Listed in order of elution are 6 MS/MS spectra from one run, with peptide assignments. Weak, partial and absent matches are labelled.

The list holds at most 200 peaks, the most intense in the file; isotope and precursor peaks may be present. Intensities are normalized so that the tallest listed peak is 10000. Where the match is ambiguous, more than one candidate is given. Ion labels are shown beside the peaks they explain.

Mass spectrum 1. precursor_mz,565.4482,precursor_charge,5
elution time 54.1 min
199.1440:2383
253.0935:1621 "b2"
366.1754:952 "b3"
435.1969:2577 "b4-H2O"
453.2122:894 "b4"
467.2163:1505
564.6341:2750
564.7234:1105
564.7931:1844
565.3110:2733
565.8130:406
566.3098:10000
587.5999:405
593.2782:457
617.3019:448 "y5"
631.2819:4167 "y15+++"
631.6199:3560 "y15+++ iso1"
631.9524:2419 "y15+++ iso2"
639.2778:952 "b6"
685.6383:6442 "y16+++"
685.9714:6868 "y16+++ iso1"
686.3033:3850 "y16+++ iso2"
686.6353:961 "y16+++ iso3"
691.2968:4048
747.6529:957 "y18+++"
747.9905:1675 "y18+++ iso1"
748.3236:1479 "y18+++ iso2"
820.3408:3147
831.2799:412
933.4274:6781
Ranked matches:
- HDLSEGEYDQC(cam)HAC(cam)RHPINAQER isolated at M+1 (0.80)
- HDLSEGEYDQC(cam)HAC(cam)RHPINAEER (0.10)
Another sequence also explains some of the peaks.
Neutral mass: 2822.205 Da (M+1 peak)

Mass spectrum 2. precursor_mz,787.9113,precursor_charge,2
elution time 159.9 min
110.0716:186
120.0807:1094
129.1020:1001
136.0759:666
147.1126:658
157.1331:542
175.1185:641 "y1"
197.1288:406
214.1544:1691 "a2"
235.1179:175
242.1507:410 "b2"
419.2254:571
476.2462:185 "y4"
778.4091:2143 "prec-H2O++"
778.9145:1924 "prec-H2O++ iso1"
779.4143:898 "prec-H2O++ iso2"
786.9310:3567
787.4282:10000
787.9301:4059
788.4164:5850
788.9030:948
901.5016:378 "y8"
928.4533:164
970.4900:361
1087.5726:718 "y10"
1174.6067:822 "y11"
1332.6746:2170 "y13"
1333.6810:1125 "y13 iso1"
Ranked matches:
- QISASGELQALTAER isolated at M+1 (0.90)
Modifications: none
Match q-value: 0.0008
Species: Pseudomonas putida
Neutral mass: 1573.808 Da (M+1 peak)

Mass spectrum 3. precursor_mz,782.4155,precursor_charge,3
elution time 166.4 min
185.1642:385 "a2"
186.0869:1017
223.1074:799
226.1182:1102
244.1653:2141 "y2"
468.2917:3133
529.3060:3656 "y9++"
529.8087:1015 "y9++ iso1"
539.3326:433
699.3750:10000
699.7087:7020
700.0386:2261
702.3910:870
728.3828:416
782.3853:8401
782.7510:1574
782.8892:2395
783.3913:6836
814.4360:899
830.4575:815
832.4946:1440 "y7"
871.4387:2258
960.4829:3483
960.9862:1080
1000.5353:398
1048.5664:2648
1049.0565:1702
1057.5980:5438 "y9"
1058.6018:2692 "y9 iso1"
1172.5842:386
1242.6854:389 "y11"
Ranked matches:
- VLSNSTQC(cam)LVGQPQYLAQLPK isolated at M+1 (0.60)
Neutral mass: 2344.225 Da (M+1 peak)

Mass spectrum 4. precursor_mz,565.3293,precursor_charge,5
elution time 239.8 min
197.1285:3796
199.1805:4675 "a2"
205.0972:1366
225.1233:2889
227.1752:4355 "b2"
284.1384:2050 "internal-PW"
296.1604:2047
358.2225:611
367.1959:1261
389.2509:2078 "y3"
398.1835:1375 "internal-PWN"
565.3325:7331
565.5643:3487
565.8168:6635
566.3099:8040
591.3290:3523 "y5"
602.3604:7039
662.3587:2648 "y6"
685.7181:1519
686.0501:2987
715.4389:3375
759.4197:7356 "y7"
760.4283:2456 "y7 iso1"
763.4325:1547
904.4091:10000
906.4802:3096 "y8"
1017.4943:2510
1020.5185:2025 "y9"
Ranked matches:
- LIVIKQPIGVTAAITPWNFPAAMITR isolated at M+1 (0.90)
Modifications: none
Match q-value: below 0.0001
Species: Pseudomonas putida
Neutral mass: 2821.610 Da (M+1 peak)

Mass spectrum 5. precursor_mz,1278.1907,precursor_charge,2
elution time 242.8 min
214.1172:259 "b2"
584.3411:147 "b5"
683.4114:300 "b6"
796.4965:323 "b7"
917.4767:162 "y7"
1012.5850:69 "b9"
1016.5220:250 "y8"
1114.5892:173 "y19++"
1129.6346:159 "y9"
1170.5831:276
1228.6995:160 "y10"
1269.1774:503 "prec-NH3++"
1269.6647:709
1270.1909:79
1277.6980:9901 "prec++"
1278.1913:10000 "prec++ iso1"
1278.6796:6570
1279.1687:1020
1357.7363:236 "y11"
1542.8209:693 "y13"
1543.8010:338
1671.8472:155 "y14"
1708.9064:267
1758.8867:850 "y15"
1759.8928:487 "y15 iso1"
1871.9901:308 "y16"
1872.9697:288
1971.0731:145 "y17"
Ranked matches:
- VNIKEVLSEGQEVIVQVEKEER isolated at M+1 (0.99)
Modifications: none
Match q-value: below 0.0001
Species: Pseudomonas putida
Neutral mass: 2554.367 Da (M+1 peak)

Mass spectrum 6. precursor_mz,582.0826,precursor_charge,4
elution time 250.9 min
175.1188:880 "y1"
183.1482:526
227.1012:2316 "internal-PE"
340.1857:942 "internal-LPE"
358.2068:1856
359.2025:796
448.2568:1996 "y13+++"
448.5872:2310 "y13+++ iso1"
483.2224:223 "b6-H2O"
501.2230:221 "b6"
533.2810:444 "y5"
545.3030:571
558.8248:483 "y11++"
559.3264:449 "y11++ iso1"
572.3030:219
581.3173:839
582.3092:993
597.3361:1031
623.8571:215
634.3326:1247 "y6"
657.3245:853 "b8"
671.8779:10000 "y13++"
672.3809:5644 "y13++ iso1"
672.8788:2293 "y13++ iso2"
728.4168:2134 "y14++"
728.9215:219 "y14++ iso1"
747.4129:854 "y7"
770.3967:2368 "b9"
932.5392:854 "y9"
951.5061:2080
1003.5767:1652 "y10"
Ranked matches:
- TGAAEAVGLVLPELAGKLTGMAVR isolated at M+1 (0.99)
Modifications: none
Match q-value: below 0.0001
Species: Pseudomonas putida
Neutral mass: 2324.301 Da (M+1 peak)

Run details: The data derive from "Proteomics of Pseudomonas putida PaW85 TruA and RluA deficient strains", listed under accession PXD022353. The sample under study is from Pseudomonas putida KT2440. Recorded for this sample: strain: PaW85 (KT2440 isogenic); material: whole cells; genotype: truA deletion; medium: M9 glucose + casamino acids; time: mid-log phase. Protease for the digest: trypsin. Source instrument: LTQ Orbitrap XL.